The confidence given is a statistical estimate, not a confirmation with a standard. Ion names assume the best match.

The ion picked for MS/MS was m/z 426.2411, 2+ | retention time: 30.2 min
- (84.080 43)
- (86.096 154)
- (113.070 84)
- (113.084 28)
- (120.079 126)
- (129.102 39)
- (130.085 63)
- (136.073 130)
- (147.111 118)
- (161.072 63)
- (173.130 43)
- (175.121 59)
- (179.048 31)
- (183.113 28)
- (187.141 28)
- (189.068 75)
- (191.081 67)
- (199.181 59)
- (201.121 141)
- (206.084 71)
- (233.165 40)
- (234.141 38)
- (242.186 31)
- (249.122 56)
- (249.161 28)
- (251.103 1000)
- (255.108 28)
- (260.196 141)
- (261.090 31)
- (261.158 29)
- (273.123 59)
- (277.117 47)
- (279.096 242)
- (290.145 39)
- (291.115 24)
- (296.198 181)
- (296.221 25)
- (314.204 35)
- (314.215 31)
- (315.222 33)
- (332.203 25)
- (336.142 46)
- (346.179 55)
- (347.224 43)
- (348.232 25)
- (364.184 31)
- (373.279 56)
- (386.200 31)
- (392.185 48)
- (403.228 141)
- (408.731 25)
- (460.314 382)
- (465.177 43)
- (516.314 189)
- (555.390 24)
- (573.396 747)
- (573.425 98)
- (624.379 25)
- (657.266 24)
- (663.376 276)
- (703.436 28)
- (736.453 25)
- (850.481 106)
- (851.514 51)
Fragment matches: {"y1 +K": 147.111, "y2 +I": 260.196, "y3 +L": 373.279, "y4 +S": 460.314, "y5 +I": 573.396, "y6 +Y": 736.453, "b2 +DY": 279.096, "b3 +I": 392.185, "y1-H2O": 129.102, "y1-NH3": 130.085, "y2-H2O": 242.186, "y5-H2O": 555.390, "b2-H2O": 261.090, "a2": 251.103, "a3": 364.184, "internal-IS-CO": 173.130, "internal-IS-H2O": 183.113, "internal-IS": 201.121, "internal-ISL-H2O": 296.198, "internal-ISL": 314.204, "K-NH3 immonium": 84.080, "L/I immonium": 86.096, "Y immonium": 136.073}
Likeliest peptide: DYISLIK
Confidence: confident, 98%
Modifications: none
Elemental formula: C40H66N8O12
Precursor error: -14.5 ppm
Matched intensity: 61%
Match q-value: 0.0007
Order not fixed by the main ion series: none

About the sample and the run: The biological source of the sample is Schistosoma haematobium. Adult/egg ES from 72 h serum-free Basch culture, tegument by freeze/thaw/vortex, SEA by urea/SDS lysis; OFFGEL fractionation (24 fractions) or in-solution trypsin digest; C18 nanoLC, TripleTOF 5600 DDA (IDA, top 20). Experimental condition: run type: fraction series; strain: Egyptian strain; extract: OFFGEL fraction, trypsin digest; fraction: 9. Proteins were cut into peptides with trypsin. Mass spectrometer used: TripleTOF 5600.